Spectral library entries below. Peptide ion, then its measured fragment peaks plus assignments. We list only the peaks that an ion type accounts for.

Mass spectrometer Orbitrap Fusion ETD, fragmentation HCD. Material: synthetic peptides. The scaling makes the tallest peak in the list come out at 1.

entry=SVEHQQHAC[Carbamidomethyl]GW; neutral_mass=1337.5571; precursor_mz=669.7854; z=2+
mass/charge	abundance	annotation
102.055	0.085	imm E
110.071	0.575	imm H
133.043	0.112	imm C(cam)
159.091	0.145	imm W
159.112	1.000	a2
187.107	0.490	b2
205.096	0.162	y1
218.058	0.180	internal C[Carbamidomethyl]G
232.075	0.280	internal AC[Carbamidomethyl]
262.119	0.226	y2
394.184	0.172	internal HQQ
422.146	0.872	y3
423.697	0.286	b7++
459.215	0.810	b8++
493.189	0.188	y4
512.214	0.304	y8++
530.718	0.145	b9-NH3++
539.229	0.786	b9++
539.730	0.800	b9++ isotope
567.735	0.902	b10++
576.741	0.251	y9++
581.268	0.184	b5
630.243	0.258	y5
709.325	0.227	b6
846.393	0.201	b7
889.420	0.192	a8
917.411	0.602	b8
1023.420	0.224	y8
Assignment confidence: 99%